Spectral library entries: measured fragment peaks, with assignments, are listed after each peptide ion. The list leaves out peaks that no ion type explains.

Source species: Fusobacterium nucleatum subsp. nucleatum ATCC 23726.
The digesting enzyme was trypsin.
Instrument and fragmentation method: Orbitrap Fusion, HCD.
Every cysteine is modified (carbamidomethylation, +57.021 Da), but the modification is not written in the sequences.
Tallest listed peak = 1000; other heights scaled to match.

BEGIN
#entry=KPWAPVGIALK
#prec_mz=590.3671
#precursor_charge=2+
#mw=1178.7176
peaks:
- 129.102, 1000 [y1-H2O]
- 130.086, 459 [y1-NH3]
- 147.113, 973 [y1]
- 226.155, 293 [b2]
- 260.197, 261 [y2]
- 331.235, 255 [y3]
- 355.177, 400 [int(PWA)]
- 438.272, 353 [int(PVGIA)]
- 483.273, 257 [b4]
- 697.463, 851 [y7]
- 736.417, 264 [b7]
- 768.500, 595 [y8]
- 920.537, 285 [b9]
- 954.580, 397 [y9]
- 1051.633, 363 [y10]
END
P(correct): 99%

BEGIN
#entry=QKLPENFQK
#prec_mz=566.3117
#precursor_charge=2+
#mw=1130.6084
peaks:
- 120.081, 93 [imm. F]
- 129.102, 707 [y1-H2O]
- 130.086, 99 [y1-NH3]
- 147.113, 182 [y1]
- 227.103, 88 [int(PE)]
- 239.151, 537 [b2-H2O]
- 240.135, 639 [b2-NH3]
- 257.161, 140 [b2]
- 258.145, 230 [y2-NH3]
- 275.172, 93 [y2]
- 341.146, 231 [int(PEN)]
- 352.235, 138 [b3-H2O]
- 353.219, 328 [b3-NH3]
- 370.246, 228 [b3]
- 381.694, 96 [y6²⁺]
- 422.241, 116 [y3]
- 488.215, 168 [int(PENF)]
- 536.284, 197 [y4]
- 557.307, 99 [precursor-H2O²⁺]
- 616.274, 121 [int(PENFQ)]
- 665.327, 87 [y5]
- 745.355, 118 [y6-NH3]
- 762.380, 1000 [y6]
- 875.464, 275 [y7]
END
P(correct): 99%

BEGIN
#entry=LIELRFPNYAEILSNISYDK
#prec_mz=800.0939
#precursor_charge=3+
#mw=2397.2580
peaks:
- 199.181, 1000 [a2]
- 227.176, 309 [b2]
- 262.141, 392 [y2]
- 425.205, 320 [y3]
- 512.237, 728 [y4]
- 625.321, 205 [y5]
- 625.407, 218 [b5]
- 826.398, 723 [y7]
- 939.484, 781 [y8]
- 983.571, 500 [b8]
- 1052.567, 307 [y9]
- 1146.638, 194 [b9]
- 1217.673, 195 [b10]
- 1346.716, 689 [b11]
END
P(correct): 99%

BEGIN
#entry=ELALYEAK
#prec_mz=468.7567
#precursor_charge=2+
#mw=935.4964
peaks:
- 102.055, 116 [a1]
- 129.103, 350 [y1-H2O]
- 130.087, 155 [y1-NH3]
- 136.076, 1000 [imm. Y]
- 147.113, 329 [y1]
- 200.140, 115 [y2-H2O]
- 201.124, 150 [y2-NH3]
- 215.140, 600 [a2]
- 218.150, 619 [y2]
- 243.135, 101 [b2]
- 329.183, 313 [y3-H2O]
- 347.193, 153 [y3]
- 364.151, 113 [int(YEA)]
- 510.257, 464 [y4]
- 623.342, 163 [y5]
- 694.379, 202 [y6]
END
P(correct): 99%

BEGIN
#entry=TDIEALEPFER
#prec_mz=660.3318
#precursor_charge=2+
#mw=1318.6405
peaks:
- 120.081, 279 [imm. F]
- 175.119, 260 [y1]
- 189.087, 170 [a2]
- 201.087, 58 [int(EA)]
- 201.124, 130 [int(DI-CO)]
- 215.139, 138 [int(IE-CO)]
- 217.082, 499 [b2]
- 229.119, 75 [int(DI)]
- 243.134, 223 [int(IE)]
- 312.156, 61 [b3-H2O]
- 314.172, 129 [int(IEA)]
- 330.167, 139 [b3]
- 374.172, 68 [int(EPF)]
- 459.210, 69 [b4]
- 530.247, 57 [b5]
- 531.257, 250 [y4-NH3]
- 548.284, 1000 [y4]
- 677.327, 343 [y5]
- 790.411, 439 [y6]
- 861.448, 736 [y7]
- 972.479, 102 [y8-H2O]
- 990.491, 595 [y8]
- 1103.574, 101 [y9]
END
P(correct): 90%

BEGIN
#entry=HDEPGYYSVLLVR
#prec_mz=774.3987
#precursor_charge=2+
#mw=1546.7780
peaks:
- 136.076, 93 [imm. Y]
- 175.119, 129 [y1]
- 187.108, 366 [int(SV)]
- 235.083, 89 [b2-H2O]
- 253.094, 825 [b2]
- 318.146, 49 [int(PGY)]
- 354.142, 55 [a3]
- 364.126, 703 [b3-H2O]
- 382.137, 252 [b3]
- 387.272, 38 [y3]
- 500.357, 47 [y4]
- 686.458, 110 [y6]
- 849.521, 135 [y7]
- 1012.585, 53 [y8]
- 1069.606, 130 [y9]
- 1166.658, 1000 [y10]
- 1277.692, 64 [y11-H2O]
- 1295.702, 289 [y11]
- 1410.729, 209 [y12]
- 1411.732, 215 [y12+i]
END
P(correct): 99%